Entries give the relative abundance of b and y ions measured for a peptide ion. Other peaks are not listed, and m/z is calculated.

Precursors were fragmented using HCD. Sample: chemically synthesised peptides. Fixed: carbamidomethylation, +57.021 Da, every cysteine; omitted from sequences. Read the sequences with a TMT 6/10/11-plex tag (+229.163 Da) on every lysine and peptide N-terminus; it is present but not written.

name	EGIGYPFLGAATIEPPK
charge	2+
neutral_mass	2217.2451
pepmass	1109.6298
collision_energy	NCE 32
#Product m/z,Rel. Int.,Ion
359.213,9,b1
376.276,42,y1
416.234,12,b2
473.328,21,y2
528.319,1,y8^2
529.318,17,b3
570.381,100,y3
586.340,32,b4
699.424,12,y4
749.403,47,b5
812.508,3,y5
846.456,3,b6
913.556,5,y6
984.593,4,y7
993.524,16,b7
1055.630,2,y8
1106.608,11,b8
1112.651,6,y9
1163.630,7,b9
1225.735,2,y10
1234.667,8,b10
1305.704,6,b11
1406.752,7,b12
1469.857,6,y12
1519.836,3,b13
1648.878,10,b14

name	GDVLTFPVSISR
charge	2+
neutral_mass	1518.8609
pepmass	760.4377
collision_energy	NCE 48
#Product m/z,Rel. Int.,Ion
175.119,33,y1
262.151,9,y2
287.192,9,b1
375.235,4,y3
402.219,100,b2
462.267,6,y4
501.287,40,b3
561.336,1,y5
614.371,29,b4
658.388,9,y6
715.419,22,b5
805.457,3,y7
862.487,8,b6
906.504,3,y8
1019.588,1,y9
1118.657,4,y10

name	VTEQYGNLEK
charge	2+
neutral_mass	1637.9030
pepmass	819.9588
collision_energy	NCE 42
#Product m/z,Rel. Int.,Ion
329.239,100,b1
376.276,92,y1
430.286,49,b2
505.318,43,y2
559.329,73,b3
618.402,22,y3
687.387,65,b4
732.445,12,y4
789.467,36,y5
850.451,18,b5
907.472,19,b6
952.530,18,y6
1021.515,28,b7
1080.589,6,y7
1134.599,6,b8
1209.631,3,y8
1263.642,5,b9
1310.679,6,y9

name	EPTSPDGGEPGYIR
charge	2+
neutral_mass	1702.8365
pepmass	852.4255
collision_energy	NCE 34
#Product m/z,Rel. Int.,Ion
175.119,17,y1
288.203,2,y2
359.213,100,b1
451.266,2,y3
456.266,4,b2
530.757,4,y10^2
557.313,9,b3
574.273,2,y11^2
605.341,59,y5
644.345,18,b4
673.323,7,y13^2
734.383,1,y6
791.405,1,y7
848.426,81,y8
856.425,37,b6
913.446,2,b7
963.453,5,y9
970.468,3,b8
1060.506,19,y10
1099.510,26,b9
1147.538,6,y11
1248.585,3,y12
1253.585,4,b11
1345.638,55,y13
1416.648,3,b12
1529.732,3,b13

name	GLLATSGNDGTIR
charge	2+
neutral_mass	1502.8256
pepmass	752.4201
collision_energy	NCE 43
#Product m/z,Rel. Int.,Ion
175.119,52,y1
287.192,50,b1
288.203,10,y2
389.251,2,y3
400.276,57,b2
446.272,100,y4
513.360,39,b3
561.299,3,y5
584.397,30,b4
675.342,1,y6
685.445,12,b5
732.363,3,y7
772.477,4,b6
819.396,4,y8
829.498,4,b7
920.443,5,y9
943.541,3,b8
991.480,7,y10
1058.568,5,b9
1104.564,5,y11
1115.589,3,b10
1217.648,2,y12

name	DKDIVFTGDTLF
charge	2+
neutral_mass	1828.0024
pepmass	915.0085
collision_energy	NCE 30
#Product m/z,Rel. Int.,Ion
166.086,2,y1
279.170,5,y2
345.197,6,b1
588.855,24,b6^2
639.379,21,b7^2
653.314,2,y6
667.890,10,b8^2
725.403,100,b9^2
775.927,91,b10^2
800.383,1,y7
817.482,10,b3
832.469,43,b11^2
930.566,7,b4
1029.635,12,b5
1176.703,7,b6
1277.751,3,b7
1334.772,1,b8
1449.799,4,b9
1550.847,1,b10

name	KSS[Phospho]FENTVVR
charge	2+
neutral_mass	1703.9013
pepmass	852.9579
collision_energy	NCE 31
#Product m/z,Rel. Int.,Ion
175.119,100,y1
274.187,13,y2
373.256,12,y3
474.303,12,y4
587.428,37,b1
588.346,43,y5
674.460,11,b2
864.457,29,y7

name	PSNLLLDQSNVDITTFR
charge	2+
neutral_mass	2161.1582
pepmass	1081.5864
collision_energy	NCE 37
#Product m/z,Rel. Int.,Ion
175.119,28,y1
322.187,8,y2
414.255,18,b2
423.235,6,y3
524.283,13,y4
528.298,49,b3
637.367,100,y5
641.382,58,b4
752.394,11,y6
754.466,59,b5
851.462,5,y7
867.550,29,b6
965.505,6,y8
982.577,46,b7
1052.537,8,y9
1110.636,9,b8
1180.596,34,y10
1197.668,3,b9
1295.623,15,y11
1311.711,4,b10
1408.707,10,y12
1410.779,3,b11
1521.791,6,y13
1525.806,7,b12

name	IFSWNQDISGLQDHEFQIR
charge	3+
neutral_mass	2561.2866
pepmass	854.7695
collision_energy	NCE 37
#Product m/z,Rel. Int.,Ion
175.119,36,y1
288.203,12,y2
343.254,57,b1
415.219,23,y6^2
416.262,15,y3
472.733,6,y7^2
490.323,51,b2
536.762,5,y8^2
563.330,49,y4
577.355,100,b3
593.304,8,y9^2
621.815,12,y10^2
665.331,15,y11^2
692.373,37,y5
721.873,5,y12^2
763.434,55,b4
829.432,93,y6
843.416,4,y14^2
877.477,53,b5
944.458,34,y7
1005.536,9,b6
1072.517,28,y8
1120.562,59,b7
1185.601,5,y9
1233.646,7,b8
1242.623,22,y10
1329.655,30,y11
1377.700,5,b10
1442.739,5,y12

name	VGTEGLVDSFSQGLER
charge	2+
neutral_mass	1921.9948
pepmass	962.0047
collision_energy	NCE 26
#Product m/z,Rel. Int.,Ion
175.119,31,y1
304.162,2,y2
329.239,37,b1
386.260,8,b2
474.267,7,y4
487.308,9,b3
602.326,4,y5
616.350,34,b4
689.358,5,y6
786.456,15,b6
836.426,4,y7
885.524,15,b7
923.458,100,y8
1000.551,89,b8
1038.485,15,y9
1234.652,6,b10
1250.638,4,y11
1307.659,21,y12
1321.684,5,b11
1436.702,5,y13
1449.742,4,b12
1594.771,21,y15
1748.890,9,b15

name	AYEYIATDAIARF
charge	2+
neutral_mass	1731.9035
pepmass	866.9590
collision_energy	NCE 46
#Product m/z,Rel. Int.,Ion
301.207,71,b1
322.187,9,y2
393.224,7,y3
464.271,35,b2
577.346,57,y5
593.313,100,b3
692.373,4,y6
756.377,85,b4
793.420,3,y7
864.457,3,y8
869.461,25,b5
940.498,10,b6
1140.605,3,y10
1156.572,9,b8